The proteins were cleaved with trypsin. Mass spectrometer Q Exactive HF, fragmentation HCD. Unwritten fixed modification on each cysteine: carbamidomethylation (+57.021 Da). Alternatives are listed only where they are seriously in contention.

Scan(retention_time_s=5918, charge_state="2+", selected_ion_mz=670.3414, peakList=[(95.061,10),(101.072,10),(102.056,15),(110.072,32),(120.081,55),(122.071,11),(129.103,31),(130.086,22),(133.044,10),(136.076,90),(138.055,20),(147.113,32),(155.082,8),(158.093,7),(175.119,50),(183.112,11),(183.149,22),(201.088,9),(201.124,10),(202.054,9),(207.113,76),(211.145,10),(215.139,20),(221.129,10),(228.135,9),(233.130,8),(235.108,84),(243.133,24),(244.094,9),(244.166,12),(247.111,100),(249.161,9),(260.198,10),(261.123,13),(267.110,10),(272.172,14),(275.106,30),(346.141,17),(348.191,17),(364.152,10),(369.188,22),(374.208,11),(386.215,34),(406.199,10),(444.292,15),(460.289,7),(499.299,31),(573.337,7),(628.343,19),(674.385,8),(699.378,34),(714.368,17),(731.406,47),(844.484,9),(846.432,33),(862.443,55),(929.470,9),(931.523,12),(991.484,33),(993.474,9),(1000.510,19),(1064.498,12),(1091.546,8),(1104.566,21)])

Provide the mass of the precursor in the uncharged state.
The value is 1338.668 Da, the product of (m/z − 1.00728) and 2.

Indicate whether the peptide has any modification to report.
Modifications to report: none.

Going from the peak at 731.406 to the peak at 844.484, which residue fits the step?
Between the peaks lies a gap of 113.078, matching leucine or isoleucine (L/I), for which the residue mass is 113.084.

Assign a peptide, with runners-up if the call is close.
FTCSLGVDTAIR 95%

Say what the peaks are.
175.119 → y1
460.289 → y4
674.385 → y6
731.406 → y7
844.484 → y8
931.523 → y9
1091.546 → y10
158.093 → y1-NH3
221.129 → a2
120.081 → imm. F
133.044 → imm. C(cam)
Probably co-isolated: AYLEYAELPNR (2+), giving b2 235.108, b3 348.191, y3 386.215, y4 499.299, y5 628.343, y6 699.378, y7 862.443, y8 991.484, y9 1104.566